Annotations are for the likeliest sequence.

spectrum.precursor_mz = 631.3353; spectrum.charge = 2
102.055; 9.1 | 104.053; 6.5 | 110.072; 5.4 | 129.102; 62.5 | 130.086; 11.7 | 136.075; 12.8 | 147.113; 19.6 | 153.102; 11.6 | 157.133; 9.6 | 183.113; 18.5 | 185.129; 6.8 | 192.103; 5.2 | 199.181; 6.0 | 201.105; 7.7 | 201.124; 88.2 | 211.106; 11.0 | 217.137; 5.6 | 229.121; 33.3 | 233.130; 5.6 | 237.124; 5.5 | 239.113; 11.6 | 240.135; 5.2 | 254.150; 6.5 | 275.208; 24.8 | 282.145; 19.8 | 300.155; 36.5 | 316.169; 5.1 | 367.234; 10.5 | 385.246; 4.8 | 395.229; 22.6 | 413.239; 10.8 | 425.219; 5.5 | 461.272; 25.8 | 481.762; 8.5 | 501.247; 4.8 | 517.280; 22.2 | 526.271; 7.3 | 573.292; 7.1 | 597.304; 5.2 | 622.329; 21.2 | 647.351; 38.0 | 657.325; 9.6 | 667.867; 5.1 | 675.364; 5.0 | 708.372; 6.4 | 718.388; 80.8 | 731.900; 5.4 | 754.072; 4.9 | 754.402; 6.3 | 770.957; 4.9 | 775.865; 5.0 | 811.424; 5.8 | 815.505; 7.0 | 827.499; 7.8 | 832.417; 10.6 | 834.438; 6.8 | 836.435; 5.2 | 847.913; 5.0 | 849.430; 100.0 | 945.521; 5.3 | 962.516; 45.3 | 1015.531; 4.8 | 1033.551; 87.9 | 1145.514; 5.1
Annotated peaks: 147.11 y1, 275.21 y2, 461.27 y4, 647.35 y5, 718.39 y6, 849.43 y7, 425.22 y7^2+, 962.52 y8, 481.76 y8^2+, 1033.55 y9, 517.28 y9^2+, 229.12 b2, 300.16 b3, 413.24 b4, 129.10 y1-H2O, 130.09 y1-NH3, 1015.53 y9-H2O, 211.11 b2-H2O, 282.15 b3-H2O, 395.23 b4-H2O, 526.27 b5-H2O, 597.30 b6-H2O, 102.06 a1, 201.12 a2, 385.25 a4, 622.33 precursor-H2O^2+, 157.13 internal AL-CO, 185.13 internal AL, 316.17 internal ALM, 501.25 internal WGEK, 104.05 imm M
Call: EVALMAWGEKK - 99%
Modifications: none; Molecular formula: C57H92N14O16S; Theoretical neutral mass: 1260.6536 Da; Matched intensity: 78%; Bond coverage: 8 of 10; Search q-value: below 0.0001; Species: Akkermansia muciniphila; Precursor neutral mass: 1260.656 Da; Order not fixed by the main ion series: E1-V2, G8-E9

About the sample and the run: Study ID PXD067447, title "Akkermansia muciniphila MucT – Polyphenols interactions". Derived from Akkermansia muciniphila ATCC BAA-835. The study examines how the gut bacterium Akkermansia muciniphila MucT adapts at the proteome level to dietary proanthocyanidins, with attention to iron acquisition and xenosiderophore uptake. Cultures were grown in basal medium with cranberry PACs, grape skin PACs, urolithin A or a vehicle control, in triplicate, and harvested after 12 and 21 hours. Recorded for this sample: strain: MucT (ATCC BAA-835); material: cells; medium: basal medium; treatment: vehicle control; time: 12 h. Peptides were produced with trypsin as the protease. The spectra come from Orbitrap Exploris 480, and fragmentation was by HCD.